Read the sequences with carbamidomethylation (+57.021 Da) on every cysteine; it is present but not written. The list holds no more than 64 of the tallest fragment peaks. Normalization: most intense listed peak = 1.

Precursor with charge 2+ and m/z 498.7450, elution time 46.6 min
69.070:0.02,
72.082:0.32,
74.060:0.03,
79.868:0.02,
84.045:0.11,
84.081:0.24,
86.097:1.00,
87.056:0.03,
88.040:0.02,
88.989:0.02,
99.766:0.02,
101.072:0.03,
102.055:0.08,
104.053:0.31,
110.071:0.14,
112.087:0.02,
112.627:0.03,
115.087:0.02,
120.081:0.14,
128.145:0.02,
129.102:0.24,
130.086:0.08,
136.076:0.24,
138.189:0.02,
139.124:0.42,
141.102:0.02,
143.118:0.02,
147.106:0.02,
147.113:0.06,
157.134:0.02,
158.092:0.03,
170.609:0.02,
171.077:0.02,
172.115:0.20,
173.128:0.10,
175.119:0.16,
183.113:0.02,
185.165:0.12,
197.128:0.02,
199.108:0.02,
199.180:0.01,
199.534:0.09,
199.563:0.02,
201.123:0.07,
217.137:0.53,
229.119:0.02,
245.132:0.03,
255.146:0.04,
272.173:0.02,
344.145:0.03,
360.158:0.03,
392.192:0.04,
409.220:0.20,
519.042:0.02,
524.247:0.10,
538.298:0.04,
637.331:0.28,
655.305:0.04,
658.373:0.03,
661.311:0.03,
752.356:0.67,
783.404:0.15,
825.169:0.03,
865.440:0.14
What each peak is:
- 175.119: y1
- 409.220: y3
- 524.247: y4
- 637.331: y5
- 752.356: y6
- 865.440: y7
- 245.132: b2
- 360.158: b3
- 158.092: y1-NH3
- 392.192: y3-NH3
- 217.137: a2
- 201.123: internal LD-CO
- 229.119: internal LD
- 344.145: internal DLD
- 86.097: imm. L/I
- 88.040: imm. D
- 104.053: imm. M
- 112.087: imm. R-NH3
- 136.076: imm. Y
What it could be:
1) MLDLDYAR, 99%
Precursor mass error: +0.8 ppm; Backbone bonds with an ion: 6 of 7; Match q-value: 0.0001; Species: Schistosoma mansoni; Order not shown by the fragments: Y6-A7

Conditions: Organism: Schistosoma mansoni. Sample conditions: material: esophageal fragment; time: adult, 45 days after mouse infection. Digestion: trypsin.